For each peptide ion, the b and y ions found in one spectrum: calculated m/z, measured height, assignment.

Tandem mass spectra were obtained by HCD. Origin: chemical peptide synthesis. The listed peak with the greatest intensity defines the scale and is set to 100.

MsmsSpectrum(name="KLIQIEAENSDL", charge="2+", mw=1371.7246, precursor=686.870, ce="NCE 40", peaks=[
    (132.1019, 100, "y1"),
    (242.1863, 30, "b2"),
    (247.1288, 80, "y2"),
    (334.1609, 7, "y3"),
    (355.2704, 49, "b3"),
    (363.2314, 6, "b6++"),
    (483.3289, 32, "b4"),
    (596.4130, 52, "b5"),
    (725.4556, 35, "b6"),
    (796.4927, 35, "b7"),
    (925.5353, 33, "b8")
])

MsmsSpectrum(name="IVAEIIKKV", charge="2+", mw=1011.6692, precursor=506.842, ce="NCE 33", peaks=[
    (118.0863, 14, "y1"),
    (213.1598, 59, "b2"),
    (246.1812, 20, "y2"),
    (284.1969, 9, "b3"),
    (365.2471, 3, "y6++"),
    (374.2762, 32, "y3"),
    (400.7657, 20, "y7++"),
    (413.2395, 17, "b4"),
    (450.2999, 14, "y8++"),
    (487.3603, 13, "y4"),
    (526.3235, 10, "b5"),
    (600.4443, 15, "y5"),
    (729.4869, 17, "y6"),
    (800.5240, 100, "y7"),
    (899.5924, 23, "y8")
])

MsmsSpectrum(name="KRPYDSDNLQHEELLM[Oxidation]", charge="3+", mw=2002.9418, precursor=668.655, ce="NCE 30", peaks=[
    (166.0532, 100, "y1"),
    (279.1373, 20, "y2"),
    (545.2698, 5, "b9++"),
    (609.2991, 4, "b10++"),
    (677.8286, 10, "b11++"),
    (742.3499, 14, "b12++"),
    (787.3655, 5, "y6"),
    (806.8712, 55, "b13++"),
    (862.4053, 5, "b7"),
    (863.4132, 53, "b14++"),
    (919.9552, 26, "b15++"),
    (938.4307, 5, "y15++")
])

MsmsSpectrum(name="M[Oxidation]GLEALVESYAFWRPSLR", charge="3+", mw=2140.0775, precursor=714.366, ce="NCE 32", peaks=[
    (175.1190, 15, "y1"),
    (205.0641, 35, "b2"),
    (288.2030, 1, "y2"),
    (318.1482, 46, "b3"),
    (447.1908, 10, "b4"),
    (472.2878, 12, "y4"),
    (481.2720, 1, "y7++"),
    (516.7905, 2, "y8++"),
    (518.2279, 5, "b5"),
    (598.3222, 3, "y9++"),
    (631.3120, 3, "b6"),
    (641.8382, 24, "y10++"),
    (706.3595, 40, "y11++"),
    (755.8937, 66, "y12++"),
    (812.4357, 63, "y13++"),
    (814.4683, 1, "y6"),
    (847.9543, 82, "y14++"),
    (912.4756, 100, "y15++"),
    (961.5366, 2, "y7"),
    (969.0176, 18, "y16++"),
    (997.5283, 19, "y17++"),
    (1032.5737, 1, "y8"),
    (1282.6691, 1, "y10")
])

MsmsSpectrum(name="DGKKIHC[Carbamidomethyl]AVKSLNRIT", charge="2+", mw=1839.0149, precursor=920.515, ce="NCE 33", peaks=[
    (301.1506, 15, "b3"),
    (389.2507, 6, "y3"),
    (429.2456, 38, "b4"),
    (503.2936, 10, "y4"),
    (542.3297, 69, "b5"),
    (616.3777, 9, "y5"),
    (649.8535, 31, "y11++"),
    (679.3886, 29, "b6"),
    (703.4097, 35, "y6"),
    (706.3956, 18, "y12++"),
    (770.4431, 45, "y13++"),
    (804.4435, 31, "b14++"),
    (831.5047, 37, "y7"),
    (834.4905, 14, "y14++"),
    (839.4193, 10, "b7"),
    (860.9856, 23, "b15++"),
    (863.0012, 90, "y15++"),
    (910.4564, 9, "b8"),
    (930.5731, 30, "y8"),
    (1001.6102, 38, "y9"),
    (1009.5248, 14, "b9"),
    (1137.6198, 7, "b10"),
    (1161.6409, 73, "y10"),
    (1298.6997, 100, "y11"),
    (1411.7838, 26, "y12")
])

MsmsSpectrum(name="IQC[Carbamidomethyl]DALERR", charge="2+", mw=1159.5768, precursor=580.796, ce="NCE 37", peaks=[
    (175.1190, 83, "y1"),
    (242.1499, 43, "b2"),
    (322.6956, 100, "y5++"),
    (331.2201, 30, "y2"),
    (380.2090, 7, "y6++"),
    (402.1806, 5, "b3"),
    (460.2244, 14, "y7++"),
    (517.2075, 7, "b4"),
    (524.2537, 35, "y8++"),
    (573.3467, 5, "y4"),
    (588.2446, 3, "b5"),
    (644.3839, 23, "y5"),
    (759.4108, 5, "y6"),
    (919.4414, 19, "y7"),
    (986.4724, 10, "b8")
])

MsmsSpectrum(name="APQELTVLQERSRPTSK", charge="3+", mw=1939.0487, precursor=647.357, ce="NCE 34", peaks=[
    (147.1128, 7, "y1"),
    (169.0972, 12, "b2"),
    (234.1448, 3, "y2"),
    (297.1557, 3, "b3"),
    (416.2434, 2, "y7++"),
    (426.1983, 5, "b4"),
    (432.2453, 3, "y4"),
    (539.2824, 2, "b5"),
    (544.7940, 2, "y9++"),
    (601.3360, 8, "y10++"),
    (650.8702, 11, "y11++"),
    (675.3784, 1, "y6"),
    (701.3940, 38, "y12++"),
    (757.9361, 46, "y13++"),
    (822.4574, 100, "y14++"),
    (886.4867, 81, "y15++"),
    (935.0131, 7, "y16++")
])

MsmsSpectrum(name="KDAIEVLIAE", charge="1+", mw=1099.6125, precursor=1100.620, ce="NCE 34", peaks=[
    (148.0604, 2, "y1"),
    (219.0975, 3, "y2"),
    (244.1292, 25, "b2"),
    (315.1663, 14, "b3"),
    (332.1816, 2, "y3"),
    (428.2504, 29, "b4"),
    (557.2930, 34, "b5"),
    (656.3614, 72, "b6"),
    (769.4454, 100, "b7"),
    (882.5295, 48, "b8"),
    (953.5666, 16, "b9")
])